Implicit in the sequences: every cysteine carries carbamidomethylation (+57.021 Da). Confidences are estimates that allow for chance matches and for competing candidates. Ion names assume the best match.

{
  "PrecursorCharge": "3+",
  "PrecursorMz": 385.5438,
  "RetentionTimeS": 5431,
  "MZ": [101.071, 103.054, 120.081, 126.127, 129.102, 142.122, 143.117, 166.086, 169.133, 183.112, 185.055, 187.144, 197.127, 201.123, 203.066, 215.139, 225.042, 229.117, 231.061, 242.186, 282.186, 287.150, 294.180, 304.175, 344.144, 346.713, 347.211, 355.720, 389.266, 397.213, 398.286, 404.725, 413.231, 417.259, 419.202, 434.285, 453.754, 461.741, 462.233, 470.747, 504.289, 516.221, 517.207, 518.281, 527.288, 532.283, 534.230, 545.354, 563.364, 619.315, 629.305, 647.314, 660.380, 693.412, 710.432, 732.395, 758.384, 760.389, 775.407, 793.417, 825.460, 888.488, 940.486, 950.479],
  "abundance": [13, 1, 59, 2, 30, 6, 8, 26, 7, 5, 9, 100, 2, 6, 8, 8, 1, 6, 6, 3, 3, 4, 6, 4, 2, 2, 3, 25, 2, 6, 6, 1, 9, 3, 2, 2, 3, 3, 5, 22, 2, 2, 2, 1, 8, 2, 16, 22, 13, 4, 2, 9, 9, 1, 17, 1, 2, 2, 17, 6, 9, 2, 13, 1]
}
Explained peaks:
166.09: y1
294.18: y2
563.36: y4
282.19: y4^2
710.43: y5
355.72: y5^2
825.46: y6
413.23: y6^2
940.49: y7
470.75: y7^2
527.29: y8^2
215.14: b2
545.35: y4-18
693.41: y5-17
347.21: y5-17^2
461.74: y7-18^2
462.23: y7-17^2
518.28: y8-18^2
197.13: b2-18
187.14: a2
201.12: int LD-28
203.07: int DD-28
229.12: int LD
231.06: int DD
242.19: int IK
304.18: int FR
344.14: int LDD
398.29: int RIK
417.26: int FRI
419.20: int DFR
532.28: int DFRI
534.23: int DDFR
120.08: F immonium
Putative peptide: TLDDFRIKF
Conf.: firm, 99%
Mods: none
Theoretical neutral mass: 1153.6132 Da
Precursor error: -3.1 ppm
Explained intensity: 72%
Backbone bonds with an ion: 7 of 8
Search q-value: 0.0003
Protein: Keratin, type I cytoskeletal 9 (KRT9, P35527)
Species: Homo sapiens
Peptide ends: one end was not made by the enzyme
Order not fixed by the main ion series: R6-I7

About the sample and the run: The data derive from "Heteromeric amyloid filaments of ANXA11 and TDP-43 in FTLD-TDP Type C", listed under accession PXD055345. organism=Homo sapiens. Experimental condition: material: prefrontal cortex, sarkosyl-insoluble filament extract; clinical group: FTLD-TDP type C; extract: sarkosyl-insoluble, chymotrypsin digest; fraction: 5. Digestion was done with chymotrypsin. Fragment spectra were generated by HCD and measured on Q Exactive Plus.